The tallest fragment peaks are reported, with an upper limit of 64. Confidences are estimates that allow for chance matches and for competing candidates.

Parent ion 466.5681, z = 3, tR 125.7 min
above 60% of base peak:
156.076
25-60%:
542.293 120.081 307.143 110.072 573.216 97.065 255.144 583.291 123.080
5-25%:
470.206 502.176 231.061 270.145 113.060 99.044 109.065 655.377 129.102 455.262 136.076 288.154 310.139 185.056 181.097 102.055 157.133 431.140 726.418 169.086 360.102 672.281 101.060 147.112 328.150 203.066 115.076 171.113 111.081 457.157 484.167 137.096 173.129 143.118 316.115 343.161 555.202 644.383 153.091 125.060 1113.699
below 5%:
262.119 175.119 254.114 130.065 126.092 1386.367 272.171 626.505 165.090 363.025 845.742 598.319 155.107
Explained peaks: 156.076 y1 | 542.293 y5 | 110.072 immonium H | 573.216 b6 | 255.144 y2 | 502.176 b5 | 231.061 b2 | 270.145 internal LSS-H2O | 655.377 y6 | 455.262 y4 | 288.154 internal LSS | 102.055 immonium E | 431.140 b4 | 726.418 y7 | 360.102 b3 | 672.281 b7 | 203.066 a2 | 171.113 internal AV | 484.167 b5-H2O | 143.118 internal AV-CO | 316.115 internal DEA | 343.161 internal EAAA | 555.202 b6-H2O
Peptide: DDEAAAVALSSLVH - 0.99
PTMs: none
Formula: C59H96N16O23
Precursor mass error: -0.7 ppm
Intensity explained: 49%
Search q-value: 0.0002
Protein: X-ray repair cross-complementing protein 5 (Xrcc5, P27641)
Position in protein: 369-382

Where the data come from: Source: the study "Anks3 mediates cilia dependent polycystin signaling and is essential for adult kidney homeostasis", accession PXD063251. The sample was sourced from Mus musculus. Conditions of this sample: strain: Pkd1 flox/flox; Pax8rtTA; TetOCre; material: primary kidney cell culture; extract: anti-Anks3 immunoprecipitate, 75 kDa gel band. Proteins were subjected to digestion with trypsin. Source instrument: Q Exactive Plus.